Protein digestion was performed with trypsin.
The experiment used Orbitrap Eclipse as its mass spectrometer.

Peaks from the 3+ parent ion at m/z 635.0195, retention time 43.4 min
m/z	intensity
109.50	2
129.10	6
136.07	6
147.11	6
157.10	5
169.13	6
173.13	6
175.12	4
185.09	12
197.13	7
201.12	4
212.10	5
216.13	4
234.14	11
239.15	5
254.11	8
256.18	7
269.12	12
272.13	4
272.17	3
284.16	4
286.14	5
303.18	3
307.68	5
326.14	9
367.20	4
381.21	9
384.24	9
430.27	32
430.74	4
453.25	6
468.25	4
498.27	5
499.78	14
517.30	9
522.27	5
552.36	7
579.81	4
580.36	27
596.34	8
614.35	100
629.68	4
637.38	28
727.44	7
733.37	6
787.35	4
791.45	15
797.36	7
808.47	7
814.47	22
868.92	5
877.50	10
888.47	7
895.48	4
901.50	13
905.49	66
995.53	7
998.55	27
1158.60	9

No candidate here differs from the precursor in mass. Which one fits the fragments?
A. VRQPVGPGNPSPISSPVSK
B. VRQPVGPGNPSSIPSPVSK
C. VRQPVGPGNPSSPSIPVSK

Answer: B

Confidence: secure
Identified fragments:
m/z 129.10: y1-H2O
m/z 147.11: y1
m/z 157.10: int. VG
m/z 169.13: int. PV-CO
m/z 173.13: int. SI-CO
m/z 185.09: int. PS
m/z 197.13: int. PV
m/z 201.12: int. SI
m/z 212.10: int. NP
m/z 216.13: y2-H2O
m/z 234.14: y2
m/z 239.15: b2-NH3
m/z 254.11: int. PSS-H2O
m/z 256.18: b2
m/z 269.12: int. PGN
m/z 272.13: int. PSS
m/z 284.16: int. SPV
m/z 307.68: y6++
m/z 326.14: int. GPGN
m/z 381.21: int. PSPV
m/z 384.24: b3
m/z 430.27: y4
m/z 453.25: b9++
m/z 468.25: int. PSPVS
m/z 499.78: y10++
m/z 517.30: y5
m/z 522.27: int. PVGPGN
m/z 552.36: a5
m/z 579.81: b12-H2O++
m/z 580.36: b5
m/z 596.34: y6-H2O
m/z 614.35: y6
m/z 637.38: b6
m/z 727.44: y7
m/z 791.45: b8
m/z 814.47: y8
m/z 877.50: a9
m/z 888.47: b9-NH3
m/z 901.50: y9
m/z 905.49: b9
m/z 998.55: y10
m/z 1158.60: b12-H2O